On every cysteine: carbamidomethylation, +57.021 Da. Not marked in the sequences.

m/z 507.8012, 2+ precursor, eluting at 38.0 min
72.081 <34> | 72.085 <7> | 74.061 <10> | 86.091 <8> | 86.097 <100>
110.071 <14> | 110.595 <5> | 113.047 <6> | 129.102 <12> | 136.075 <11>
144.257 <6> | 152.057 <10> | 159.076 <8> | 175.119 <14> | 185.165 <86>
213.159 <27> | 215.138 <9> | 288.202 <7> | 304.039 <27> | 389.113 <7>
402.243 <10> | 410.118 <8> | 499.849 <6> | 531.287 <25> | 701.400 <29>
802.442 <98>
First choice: LVTGIENIR, probability 99%
Intensity explained: 77% | Bonds covered: 6 of 8 | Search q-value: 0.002 | Source protein: asparagine--tRNA ligase (TGME49_270510, S8EYC0) | Protein positions: 654-662 | Organism: Toxoplasma gondii | Precursor neutral mass: 1013.588 Da | Residues whose order the peaks leave open: L1-V2, G4-I5
Annotated peaks: Imm-V (72.081); Imm-T (74.061); Imm-L/I (86.097); int(TG) (159.076); y1 (175.119); a2 (185.165); b2 (213.159); y2 (288.202); y3 (402.243); y4 (531.287); y6 (701.400); y7 (802.442)

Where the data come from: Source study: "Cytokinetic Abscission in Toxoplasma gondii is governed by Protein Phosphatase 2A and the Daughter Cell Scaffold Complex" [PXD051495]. Sample organism: Toxoplasma gondii. Proteins were proteolysed with trypsin. Instrument: Q Exactive HF.